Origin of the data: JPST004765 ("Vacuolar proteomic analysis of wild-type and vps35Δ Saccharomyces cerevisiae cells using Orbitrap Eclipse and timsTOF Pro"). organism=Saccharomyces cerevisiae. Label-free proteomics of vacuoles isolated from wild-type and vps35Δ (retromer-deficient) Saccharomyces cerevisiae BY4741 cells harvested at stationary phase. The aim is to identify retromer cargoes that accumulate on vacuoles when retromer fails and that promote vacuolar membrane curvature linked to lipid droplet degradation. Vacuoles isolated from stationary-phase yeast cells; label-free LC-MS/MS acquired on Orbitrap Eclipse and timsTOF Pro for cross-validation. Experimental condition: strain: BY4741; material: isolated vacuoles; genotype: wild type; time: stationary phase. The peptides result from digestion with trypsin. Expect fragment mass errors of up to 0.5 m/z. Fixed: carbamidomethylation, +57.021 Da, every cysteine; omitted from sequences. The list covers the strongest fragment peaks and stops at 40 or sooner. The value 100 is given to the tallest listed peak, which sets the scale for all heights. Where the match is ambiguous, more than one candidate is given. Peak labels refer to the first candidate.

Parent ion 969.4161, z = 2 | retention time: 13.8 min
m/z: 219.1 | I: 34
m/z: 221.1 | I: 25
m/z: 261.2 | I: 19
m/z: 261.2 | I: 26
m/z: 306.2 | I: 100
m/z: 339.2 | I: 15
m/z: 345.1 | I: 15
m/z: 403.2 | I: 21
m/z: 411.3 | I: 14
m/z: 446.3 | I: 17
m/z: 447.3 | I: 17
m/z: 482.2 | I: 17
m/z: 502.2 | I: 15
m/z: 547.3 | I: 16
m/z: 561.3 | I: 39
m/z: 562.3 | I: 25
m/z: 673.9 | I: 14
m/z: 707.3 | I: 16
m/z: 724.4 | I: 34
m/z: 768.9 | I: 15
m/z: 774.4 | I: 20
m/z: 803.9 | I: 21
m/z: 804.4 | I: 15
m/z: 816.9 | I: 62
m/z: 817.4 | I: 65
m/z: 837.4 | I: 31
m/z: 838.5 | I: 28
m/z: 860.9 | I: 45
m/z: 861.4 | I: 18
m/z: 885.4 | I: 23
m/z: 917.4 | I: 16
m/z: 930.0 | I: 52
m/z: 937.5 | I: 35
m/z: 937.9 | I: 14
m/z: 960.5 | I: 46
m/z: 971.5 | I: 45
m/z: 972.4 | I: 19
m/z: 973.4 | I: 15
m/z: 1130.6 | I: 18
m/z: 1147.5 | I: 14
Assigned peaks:
- 261.2: y2 +NK
- 446.3: y4 +AN
- 561.3: y5 +D
- 724.4: y6 +Y
- 837.4: y7 +I
- 816.9: y13^2+
- 219.1: b2 +M(ox)A
- 306.2: b3 +S
- 403.2: b4 +P
- 707.3: y6-NH3
- 960.5: prec-H2O^2+
Hits:
1. M(ox)ASPNYEYEIYDANNK (99%)
Mods: oxidation on M1
Theoretical neutral mass: 1936.8149 Da
Precursor mass error: +1.4 ppm
Organism: Saccharomyces cerevisiae
Measured neutral mass: 1936.818 Da
Termini: one end was not made by the enzyme
Order not fixed by the main ion series: M1-A2, N5-E9, A13-N14, N15-K16